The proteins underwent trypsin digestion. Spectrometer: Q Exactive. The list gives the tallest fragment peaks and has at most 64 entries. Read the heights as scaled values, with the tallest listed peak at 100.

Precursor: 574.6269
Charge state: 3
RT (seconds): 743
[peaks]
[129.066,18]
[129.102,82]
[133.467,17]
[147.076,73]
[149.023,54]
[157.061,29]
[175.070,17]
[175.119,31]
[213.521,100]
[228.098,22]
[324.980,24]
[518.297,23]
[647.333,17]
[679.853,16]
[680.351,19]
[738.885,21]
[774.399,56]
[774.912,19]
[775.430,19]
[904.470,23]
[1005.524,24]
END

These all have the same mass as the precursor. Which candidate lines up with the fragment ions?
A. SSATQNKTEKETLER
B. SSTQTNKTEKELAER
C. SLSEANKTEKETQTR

A - SSATQNKTEKETLER.

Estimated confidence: 0.99
Marked peaks: {"y1": 175.12, "y4": 518.30, "y5": 647.33, "y6": 775.43, "y7": 904.47, "y8": 1005.52, "y12++": 738.89, "y13++": 774.40, "b2": 175.07, "y11-NH3++": 679.85, "b2-H2O": 157.06, "b3-H2O": 228.10, "a2": 147.08, "y11-NH3++ iso1": 680.35}